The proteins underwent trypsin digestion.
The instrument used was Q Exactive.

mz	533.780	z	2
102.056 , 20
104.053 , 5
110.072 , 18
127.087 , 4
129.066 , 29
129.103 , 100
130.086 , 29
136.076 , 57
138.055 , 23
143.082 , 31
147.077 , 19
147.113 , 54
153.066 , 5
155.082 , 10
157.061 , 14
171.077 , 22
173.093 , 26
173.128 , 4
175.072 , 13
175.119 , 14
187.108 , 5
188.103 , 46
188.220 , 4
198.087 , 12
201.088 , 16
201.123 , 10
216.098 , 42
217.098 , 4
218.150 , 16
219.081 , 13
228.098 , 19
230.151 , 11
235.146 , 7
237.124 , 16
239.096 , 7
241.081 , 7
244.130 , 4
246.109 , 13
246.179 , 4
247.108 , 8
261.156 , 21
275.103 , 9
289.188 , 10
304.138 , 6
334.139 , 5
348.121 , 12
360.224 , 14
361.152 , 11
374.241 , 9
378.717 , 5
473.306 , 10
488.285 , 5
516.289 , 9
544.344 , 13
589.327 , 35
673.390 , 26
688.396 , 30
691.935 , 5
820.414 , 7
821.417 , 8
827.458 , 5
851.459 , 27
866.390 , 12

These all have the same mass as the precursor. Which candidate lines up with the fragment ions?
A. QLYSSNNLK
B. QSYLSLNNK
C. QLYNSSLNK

Answer B: QSYLSLNNK. In terms of matched b and y ions, the counts are 3 for A, 6 for B and 3 for C.

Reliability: 98%
Assignments: 129.103 y1-18; 130.086 y1-17; 136.076 imm(Y); 147.113 y1; 188.103 a2; 198.087 b2-18; 216.098 b2; 244.130 y2-17; 261.156 y2; 361.152 b3-18; 488.285 y4; 688.396 y6; 851.459 y7